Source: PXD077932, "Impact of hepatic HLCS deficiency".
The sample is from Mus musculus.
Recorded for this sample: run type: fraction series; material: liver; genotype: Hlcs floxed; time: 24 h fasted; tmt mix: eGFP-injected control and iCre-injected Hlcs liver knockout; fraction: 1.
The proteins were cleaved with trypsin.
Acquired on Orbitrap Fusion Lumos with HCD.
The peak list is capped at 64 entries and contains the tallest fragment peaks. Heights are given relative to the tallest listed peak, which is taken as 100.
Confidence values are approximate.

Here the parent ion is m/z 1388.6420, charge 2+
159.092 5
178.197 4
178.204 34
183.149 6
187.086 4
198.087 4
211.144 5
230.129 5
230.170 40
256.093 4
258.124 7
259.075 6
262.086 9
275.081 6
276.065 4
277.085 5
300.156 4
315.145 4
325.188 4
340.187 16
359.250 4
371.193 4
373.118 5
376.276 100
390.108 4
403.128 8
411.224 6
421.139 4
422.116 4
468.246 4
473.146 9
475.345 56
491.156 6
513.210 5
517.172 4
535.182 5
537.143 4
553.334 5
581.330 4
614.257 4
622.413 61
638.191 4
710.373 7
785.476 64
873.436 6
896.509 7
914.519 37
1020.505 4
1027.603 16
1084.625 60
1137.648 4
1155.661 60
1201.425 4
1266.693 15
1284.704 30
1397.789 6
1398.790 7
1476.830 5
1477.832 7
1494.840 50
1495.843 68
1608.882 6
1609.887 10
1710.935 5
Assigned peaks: 376.276 -> y1; 1495.843 -> y11 isotope; 785.476 -> y4; 622.413 -> y3; 1155.661 -> y8; 1084.625 -> y7; 475.345 -> y2; 1494.840 -> y11; 230.170 -> tag ion; 914.519 -> y5; 1284.704 -> y9; 1027.603 -> y6; 340.187 -> internal PLE; 1266.693 -> y9-H2O; 1609.887 -> y12 isotope; 262.086 -> internal M[+15.9949]N; 1398.790 -> y10 isotope; 258.124 -> b2; 896.509 -> y5-H2O; 1477.832 -> y11-H2O isotope; 275.081 -> internal NC[+57.0215]; 1397.789 -> y10; 411.224 -> internal PLEA; 491.156 -> internal NC[+57.0215]DT; 183.149 -> internal PL-CO; 1608.882 -> y12; 259.075 -> internal EM[+15.9949]-H2O; 277.085 -> internal EM[+15.9949]; 159.092 -> W immonium; 211.144 -> internal PL; 1476.830 -> y11-H2O; 513.210 -> b5-H2O; 230.129 -> a2; 421.139 -> internal GSEM[+15.9949]; 581.330 -> internal PLEAGL; 276.065 -> internal C[+57.0215]D; 614.257 -> b6-CH4SO; 537.143 -> internal M[+15.9949]NC[+57.0215]D; 390.108 -> internal NC[+57.0215]D; 359.250 -> y1-NH3; 371.193 -> internal LEAG; 300.156 -> internal GLE; 468.246 -> internal PLEAG; 1137.648 -> y8-H2O; 422.116 -> internal M[+15.9949]NC[+57.0215]; 325.188 -> internal NPL; 315.145 -> b3
Candidates:
* AWGSEM[+15.9949]NC[+57.0215]DTNPLEAGLEYFVK[+229.1629] [99%]
Mods: oxidation on M6, carbamidomethylation on C8 and a TMT 6/10/11-plex tag on K22 | Chemical formula: C119[13C]4H183N28[15N]O40S2 | Monoisotopic mass: 2775.2723 Da | Mass error: -1.0 ppm | Cleavages seen: 14 of 21 | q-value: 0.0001 | Source protein: Dimethylglycine dehydrogenase, mitochondrial (Dmgdh, Q9DBT9) | Position in protein: 719-740 | Measured neutral mass: 2775.269 Da | Order not shown by the fragments: A1-W2, S4-T10